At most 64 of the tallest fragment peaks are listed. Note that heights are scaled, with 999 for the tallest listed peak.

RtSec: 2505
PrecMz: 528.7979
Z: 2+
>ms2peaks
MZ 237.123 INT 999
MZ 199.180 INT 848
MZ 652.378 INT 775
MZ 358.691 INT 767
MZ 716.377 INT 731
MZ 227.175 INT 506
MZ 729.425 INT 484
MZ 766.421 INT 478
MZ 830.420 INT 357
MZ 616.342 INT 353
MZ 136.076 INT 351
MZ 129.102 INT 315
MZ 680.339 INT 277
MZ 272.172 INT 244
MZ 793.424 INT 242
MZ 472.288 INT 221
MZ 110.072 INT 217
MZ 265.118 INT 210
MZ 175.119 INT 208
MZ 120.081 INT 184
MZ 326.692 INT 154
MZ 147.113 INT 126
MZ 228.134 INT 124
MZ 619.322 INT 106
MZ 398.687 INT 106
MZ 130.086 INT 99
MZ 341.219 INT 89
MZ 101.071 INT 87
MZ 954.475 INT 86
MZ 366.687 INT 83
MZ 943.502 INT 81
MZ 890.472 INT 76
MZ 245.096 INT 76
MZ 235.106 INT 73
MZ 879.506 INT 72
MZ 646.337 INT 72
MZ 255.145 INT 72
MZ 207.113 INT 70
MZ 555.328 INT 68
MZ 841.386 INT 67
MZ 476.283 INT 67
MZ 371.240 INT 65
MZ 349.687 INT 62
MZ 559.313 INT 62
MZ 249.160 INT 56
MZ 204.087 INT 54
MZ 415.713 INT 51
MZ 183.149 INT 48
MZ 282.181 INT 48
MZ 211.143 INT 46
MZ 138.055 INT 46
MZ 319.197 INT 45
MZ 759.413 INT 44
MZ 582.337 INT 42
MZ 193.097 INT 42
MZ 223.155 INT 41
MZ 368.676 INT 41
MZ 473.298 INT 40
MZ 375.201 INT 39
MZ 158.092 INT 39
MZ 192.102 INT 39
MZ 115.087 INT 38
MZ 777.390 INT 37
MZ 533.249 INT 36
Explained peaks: 158.092 y(1)-NH3 | 175.119 y(1) | 199.180 a(2) | 227.175 b(2) | 228.134 y(4)-NH3(2+) | 255.145 y(2)-NH3 | 272.172 y(2) | 326.692 y(6)-CH4SO(2+) | 341.219 b(3) | 349.687 y(6)-H2O(2+) | 358.691 y(6)(2+) | 371.240 y(3) | 415.713 y(7)(2+) | 472.288 y(4) | 555.328 y(5)-CH4SO | 619.322 y(5) | 652.378 y(6)-CH4SO | 716.377 y(6) | 766.421 y(7)-CH4SO | 830.420 y(7) | 879.506 y(8)-CH4SO | 943.502 y(8)
Putative peptide: ILNPM(+15.99)TVPR - near certain, 99%
Molecular formula: C46H81N13O13S | Theoretical neutral mass: 1055.5798 Da | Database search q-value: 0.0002 | From protein: Conserved oligomeric Golgi complex subunit 3 (COG3, Q96JB2) | Order not fixed by the main ion series: none

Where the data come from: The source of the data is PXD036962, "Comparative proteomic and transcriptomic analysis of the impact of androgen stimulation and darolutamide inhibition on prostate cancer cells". Taxon: Homo sapiens. Recorded for this sample: strain: VCaP; material: prostate cancer cell line. Peptides were generated by digestion with trypsin. MS instrument: Q Exactive Plus | fragmentation: HCD.